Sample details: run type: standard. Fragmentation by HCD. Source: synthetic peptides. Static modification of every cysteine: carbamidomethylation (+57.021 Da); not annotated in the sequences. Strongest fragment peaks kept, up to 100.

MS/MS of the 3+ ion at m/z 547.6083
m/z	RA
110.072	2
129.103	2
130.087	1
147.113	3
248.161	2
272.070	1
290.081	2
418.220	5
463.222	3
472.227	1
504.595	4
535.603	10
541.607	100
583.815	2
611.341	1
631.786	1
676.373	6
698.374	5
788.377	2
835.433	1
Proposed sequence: ECGKAFIHSSYLTK, confident
Modified residues: only the fixed ones
Formula: C73H113N19O22S
Calculated mass: 1639.8028 Da
Error: +0.1 ppm
Cleavages seen: 8 of 13
Neutral mass: 1639.803 Da
Order not shown by the fragments: G3-K4, A5-I7, S10-L12
Peak assignments: 110.072 is imm(H), 129.103 is y1-H2O, 130.087 is y1-NH3, 147.113 is y1, 248.161 is y2, 272.070 is b2-H2O, 290.081 is b2, 418.220 is y7 2+, 463.222 is b8-H2O 2+, 472.227 is b8 2+, 504.595 is y13 3+, 541.607 is parent-H2O 3+, 583.815 is y10 2+, 611.341 is y5, 631.786 is b11-H2O 2+, 676.373 is y12 2+, 698.374 is y6, 788.377 is b7-H2O, 835.433 is y7